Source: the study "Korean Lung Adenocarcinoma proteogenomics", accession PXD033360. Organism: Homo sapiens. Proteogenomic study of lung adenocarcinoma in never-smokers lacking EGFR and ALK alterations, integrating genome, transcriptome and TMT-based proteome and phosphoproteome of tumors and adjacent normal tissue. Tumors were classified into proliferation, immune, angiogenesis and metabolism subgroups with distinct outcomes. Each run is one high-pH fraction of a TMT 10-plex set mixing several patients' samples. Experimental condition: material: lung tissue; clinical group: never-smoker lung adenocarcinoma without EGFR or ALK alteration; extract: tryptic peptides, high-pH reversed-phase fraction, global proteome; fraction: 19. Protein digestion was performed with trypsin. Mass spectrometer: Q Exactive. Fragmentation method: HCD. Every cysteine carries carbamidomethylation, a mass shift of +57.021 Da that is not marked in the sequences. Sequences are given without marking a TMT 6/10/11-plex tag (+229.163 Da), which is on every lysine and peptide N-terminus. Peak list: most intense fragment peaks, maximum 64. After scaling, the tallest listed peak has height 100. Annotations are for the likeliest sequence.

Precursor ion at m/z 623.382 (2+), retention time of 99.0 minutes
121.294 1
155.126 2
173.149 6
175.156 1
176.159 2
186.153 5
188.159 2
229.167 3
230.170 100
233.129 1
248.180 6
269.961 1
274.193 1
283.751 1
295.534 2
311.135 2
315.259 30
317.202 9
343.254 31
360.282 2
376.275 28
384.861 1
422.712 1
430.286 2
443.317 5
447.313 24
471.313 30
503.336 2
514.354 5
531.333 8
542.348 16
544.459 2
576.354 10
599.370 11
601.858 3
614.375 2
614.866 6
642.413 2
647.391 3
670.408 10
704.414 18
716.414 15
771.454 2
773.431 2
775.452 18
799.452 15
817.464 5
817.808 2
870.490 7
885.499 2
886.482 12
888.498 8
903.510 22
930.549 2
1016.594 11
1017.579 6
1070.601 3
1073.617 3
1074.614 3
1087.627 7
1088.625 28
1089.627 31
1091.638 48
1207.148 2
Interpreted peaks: 376.275: y1 +K, 447.313: y2 +A, 576.354: y3 +E, 647.391: y4 +A, 704.414: y5 +G, 775.452: y6 +A, 903.510: y7 +Q, 343.254: b1 +I, 471.313: b2 +Q, 542.348: b3 +A, 599.370: b4 +G, 670.408: b5 +A, 799.452: b6 +E, 870.490: b7 +A, 430.286: y2-17, 885.499: y7-18, 886.482: y7-17, 315.259: a1, 443.317: a2, 514.354: a3, 642.413: a5, 771.454: a6, 614.375: parent-18^2+, 614.866: parent-17^2+, 230.170: cleaved tag
Candidate: IQAGAEAK, 99%
PTMs: only the fixed ones
Explained intensity: 63%
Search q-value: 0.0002
Protein match: Melanoma-associated antigen D2 (MAGED2, Q9UNF1)
Location: 531-538
Species: Homo sapiens
Order taken from the database: none
Apparently also in the isolation window: SITPNEK (2+, m/z 623.87): 531.333: b3, 716.414: y4, 817.464: y5, 930.549: y6